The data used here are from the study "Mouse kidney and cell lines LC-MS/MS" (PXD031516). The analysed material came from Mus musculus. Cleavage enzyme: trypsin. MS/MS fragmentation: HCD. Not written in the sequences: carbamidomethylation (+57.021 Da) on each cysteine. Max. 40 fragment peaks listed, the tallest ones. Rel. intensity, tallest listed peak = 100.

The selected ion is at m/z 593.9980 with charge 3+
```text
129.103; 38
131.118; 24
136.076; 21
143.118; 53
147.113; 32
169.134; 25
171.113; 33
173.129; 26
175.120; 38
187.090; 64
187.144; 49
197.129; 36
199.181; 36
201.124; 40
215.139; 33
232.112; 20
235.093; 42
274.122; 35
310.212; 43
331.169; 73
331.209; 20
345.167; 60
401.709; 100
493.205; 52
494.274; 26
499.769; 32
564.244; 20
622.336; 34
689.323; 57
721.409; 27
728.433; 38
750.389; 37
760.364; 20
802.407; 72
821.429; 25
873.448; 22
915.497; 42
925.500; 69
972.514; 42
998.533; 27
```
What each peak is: y1 +K (147.113) | y7 (728.433) | b2 +IC (274.122) | b9 (915.497) | y1-H2O (129.103)
Proposed peptide: ICVITLAGSHPVLQSGK
Probability correct: 0.90
PTMs: only the fixed ones
Calculated mass: 1778.9713 Da
Error: +0.5 ppm
Bonds covered: 4 of 16
Precursor neutral mass: 1778.972 Da
Order not shown by the fragments: I1-C2, V3-S9, P11-G16